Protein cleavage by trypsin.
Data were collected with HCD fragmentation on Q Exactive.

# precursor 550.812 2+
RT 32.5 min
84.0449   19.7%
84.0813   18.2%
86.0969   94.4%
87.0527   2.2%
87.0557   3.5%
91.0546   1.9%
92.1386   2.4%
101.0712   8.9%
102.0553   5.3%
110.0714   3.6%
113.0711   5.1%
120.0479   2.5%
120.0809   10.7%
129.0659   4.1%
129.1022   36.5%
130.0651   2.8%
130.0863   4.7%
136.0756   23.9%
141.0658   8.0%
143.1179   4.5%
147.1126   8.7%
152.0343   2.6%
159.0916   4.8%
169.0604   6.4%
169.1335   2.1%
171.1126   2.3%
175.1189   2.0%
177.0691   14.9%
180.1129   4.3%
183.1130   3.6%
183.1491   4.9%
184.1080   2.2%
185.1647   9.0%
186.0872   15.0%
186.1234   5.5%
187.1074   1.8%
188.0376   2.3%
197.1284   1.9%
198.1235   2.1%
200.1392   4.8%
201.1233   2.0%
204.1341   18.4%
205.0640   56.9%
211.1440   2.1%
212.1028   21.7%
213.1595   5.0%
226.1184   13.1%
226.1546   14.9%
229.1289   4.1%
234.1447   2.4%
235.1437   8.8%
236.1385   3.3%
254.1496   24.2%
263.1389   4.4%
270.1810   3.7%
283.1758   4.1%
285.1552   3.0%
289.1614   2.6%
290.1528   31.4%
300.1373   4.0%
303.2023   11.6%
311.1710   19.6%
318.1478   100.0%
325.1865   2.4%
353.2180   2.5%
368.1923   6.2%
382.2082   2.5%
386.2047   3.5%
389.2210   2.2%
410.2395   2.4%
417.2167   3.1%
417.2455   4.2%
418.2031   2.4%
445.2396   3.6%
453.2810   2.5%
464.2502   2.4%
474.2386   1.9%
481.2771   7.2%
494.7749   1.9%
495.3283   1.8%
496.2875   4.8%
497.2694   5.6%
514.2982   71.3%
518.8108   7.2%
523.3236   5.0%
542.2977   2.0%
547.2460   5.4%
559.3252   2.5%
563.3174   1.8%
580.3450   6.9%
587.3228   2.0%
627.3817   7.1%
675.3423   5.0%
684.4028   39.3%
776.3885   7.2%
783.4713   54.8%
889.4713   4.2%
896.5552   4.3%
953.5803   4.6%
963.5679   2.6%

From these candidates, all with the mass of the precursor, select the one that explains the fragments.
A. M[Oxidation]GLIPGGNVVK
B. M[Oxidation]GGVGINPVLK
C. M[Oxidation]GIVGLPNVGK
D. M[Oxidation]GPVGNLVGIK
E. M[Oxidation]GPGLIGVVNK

M[Oxidation]GIVGLPNVGK, choice C. How many b and y ions does each candidate match? 6 for A, 4 for B, 15 for C, 4 for D and 4 for E.

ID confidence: 99%
Explained peaks: immonium K-NH3 84.0813; immonium L/I 86.0969; immonium N 87.0557; a1 120.0479; y1-H2O 129.1022; y1-NH3 130.0863; b2-CH4SO 141.0658; GI-CO internal 143.1179; y1 147.1126; GI internal 171.1126; a2 177.0691; LP-CO internal 183.1491; PN-CO internal 184.1080; IV-CO internal 185.1647; y2-H2O 186.1234; y2-NH3 187.1074; y2 204.1341; b2 205.0640; LP internal 211.1440; PN internal 212.1028; IV internal 213.1595; b3-CH4SO 254.1496; GIV internal 270.1810; a3 290.1528; b3-H2O 300.1373; y3 303.2023; PNV internal 311.1710; b3 318.1478; LPN internal 325.1865; b4-CH4SO 353.2180; PNVG internal 368.1923; GLPN internal 382.2082; a4 389.2210; b5-CH4SO 410.2395; b4 417.2167; y4 417.2455; b5 474.2386; y5-NH3 497.2694; y5 514.2982; p-CH4SO(2+) 518.8108; b6-CH4SO 523.3236; p-NH3(2+) 542.2977; a6 559.3252; b6 587.3228; y6 627.3817; y7 684.4028; y8 783.4713; y9 896.5552; y10 953.5803